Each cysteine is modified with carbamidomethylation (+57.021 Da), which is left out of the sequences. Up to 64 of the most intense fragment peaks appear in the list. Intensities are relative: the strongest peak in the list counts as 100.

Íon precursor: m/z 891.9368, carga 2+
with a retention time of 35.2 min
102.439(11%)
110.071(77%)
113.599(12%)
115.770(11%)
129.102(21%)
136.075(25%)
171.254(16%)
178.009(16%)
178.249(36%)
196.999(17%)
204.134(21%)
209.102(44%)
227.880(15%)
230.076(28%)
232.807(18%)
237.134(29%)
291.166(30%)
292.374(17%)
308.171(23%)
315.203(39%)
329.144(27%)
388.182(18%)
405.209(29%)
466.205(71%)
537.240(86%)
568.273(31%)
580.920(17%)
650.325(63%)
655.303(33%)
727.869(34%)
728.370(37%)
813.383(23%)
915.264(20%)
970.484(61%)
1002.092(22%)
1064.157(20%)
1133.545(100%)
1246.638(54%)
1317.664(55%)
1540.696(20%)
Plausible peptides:
* NDVHALYTTLSYNSGK (confident)
Mass error: +0.3 ppm; Bond coverage: 11 of 15; Measured neutral mass: 1781.859 Da; Order not fixed by the main ion series: N1-D2, T8-L10, G15-K16
Annotation: {"110.07": "immonium H", "129.10": "y1-H2O", "136.08": "immonium Y", "204.13": "y2", "209.10": "internal HA", "230.08": "b2", "237.13": "internal VH", "291.17": "y3", "308.17": "internal VHA", "329.14": "b3", "388.18": "y4-NH3", "405.21": "y4", "466.21": "b4", "537.24": "b5", "568.27": "y5", "650.33": "b6", "655.30": "y6", "727.87": "y13++", "728.37": "y13++ isotope", "813.38": "b7", "970.48": "y9", "1133.55": "y10", "1246.64": "y11", "1317.66": "y12"}

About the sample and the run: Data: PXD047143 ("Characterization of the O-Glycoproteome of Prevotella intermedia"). Species sampled: Prevotella intermedia ATCC 25611 = DSM 20706. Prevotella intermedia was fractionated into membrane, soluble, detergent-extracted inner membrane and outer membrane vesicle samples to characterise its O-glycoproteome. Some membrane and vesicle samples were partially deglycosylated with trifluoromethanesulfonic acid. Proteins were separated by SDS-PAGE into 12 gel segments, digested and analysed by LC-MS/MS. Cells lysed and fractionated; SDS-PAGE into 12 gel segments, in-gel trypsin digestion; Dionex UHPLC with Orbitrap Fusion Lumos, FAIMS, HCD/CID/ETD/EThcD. The sample: strain: ATCC 25611. Proteins were cut into peptides with trypsin. Instrument for these spectra: Orbitrap Fusion Lumos.